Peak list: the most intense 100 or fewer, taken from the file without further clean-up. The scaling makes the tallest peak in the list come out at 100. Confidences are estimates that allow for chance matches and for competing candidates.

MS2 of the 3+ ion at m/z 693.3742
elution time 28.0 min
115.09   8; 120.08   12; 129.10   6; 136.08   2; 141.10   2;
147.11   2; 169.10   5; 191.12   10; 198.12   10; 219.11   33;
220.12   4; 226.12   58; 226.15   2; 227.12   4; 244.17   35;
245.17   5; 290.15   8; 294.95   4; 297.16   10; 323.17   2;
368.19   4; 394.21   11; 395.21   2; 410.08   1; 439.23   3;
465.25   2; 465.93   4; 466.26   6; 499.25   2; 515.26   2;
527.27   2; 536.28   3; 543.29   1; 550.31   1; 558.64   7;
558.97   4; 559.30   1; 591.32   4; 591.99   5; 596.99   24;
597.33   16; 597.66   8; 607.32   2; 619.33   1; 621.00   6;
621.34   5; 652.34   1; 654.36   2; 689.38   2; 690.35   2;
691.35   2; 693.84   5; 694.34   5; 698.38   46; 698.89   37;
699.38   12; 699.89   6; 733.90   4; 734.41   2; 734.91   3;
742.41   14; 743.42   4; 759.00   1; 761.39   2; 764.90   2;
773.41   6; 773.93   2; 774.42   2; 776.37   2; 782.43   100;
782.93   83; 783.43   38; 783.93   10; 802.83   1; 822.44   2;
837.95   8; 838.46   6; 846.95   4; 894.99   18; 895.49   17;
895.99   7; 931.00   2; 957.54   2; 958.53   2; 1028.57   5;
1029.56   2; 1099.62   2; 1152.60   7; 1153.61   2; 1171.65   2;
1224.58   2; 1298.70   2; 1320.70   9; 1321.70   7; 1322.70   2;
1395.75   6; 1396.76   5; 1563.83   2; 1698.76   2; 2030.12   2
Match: FAAPQPAPGAAAASKPNSTVPK (prob. 0.99)
Precursor mass error: +2.5 ppm; Bond coverage: 12 of 21; Protein match: DnaJ homolog subfamily C member 14 (DNAJC14, Q6Y2X3); Position in protein: 664-685; Organism: Homo sapiens; Measured neutral mass: 2077.101 Da; Order not shown by the fragments: F1-A2, P4-Q5, G9-A11, S14-K15, P16-V20
Peak annotations:
782.43: y17 2+
782.93: y17 2+ isotope
226.12: int. PQ
698.38: y15 2+
783.43: y17 2+ 2nd isotope
698.89: y15 2+ isotope
244.17: y2
219.11: b2
596.99: y19 3+
894.99: y19 2+
895.49: y19 2+ isotope
597.33: y19 3+ isotope
742.41: y7
699.38: y15 2+ 2nd isotope
120.08: imm. F
394.21: int. APQP
783.93: y17 2+ 3rd isotope
198.12: int. PQ-CO
191.12: a2
297.16: int. APQ
290.15: b3
837.95: y18-NH3 2+
597.66: y19 3+ 2nd isotope
895.99: y19 2+ 2nd isotope
1395.75: y15
129.10: y1-H2O
838.46: y18-NH3 2+ isotope
699.89: y15 2+ 3rd isotope
773.41: y17-H2O 2+
1028.57: y10
169.10: int. AP
1396.76: y15 isotope
245.17: y2 isotope
733.90: y16 2+
368.19: int. AAPQ
743.42: y7 isotope
227.12: int. PQ isotope
220.12: b2 isotope
734.91: y16 2+ 2nd isotope
226.15: y2-H2O
465.25: int. PAPGAA
957.54: y9
773.93: y17-NH3 2+
689.38: y15-H2O 2+
395.21: int. APQP isotope
141.10: int. AP-CO
734.41: y16 2+ isotope
499.25: int. PNSTV
515.26: b5
323.17: int. PQP
147.11: y1
1298.70: y14
1099.62: y11
550.31: y11 2+

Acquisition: The origin of the sample is Homo sapiens. Fragmentation mode: HCD.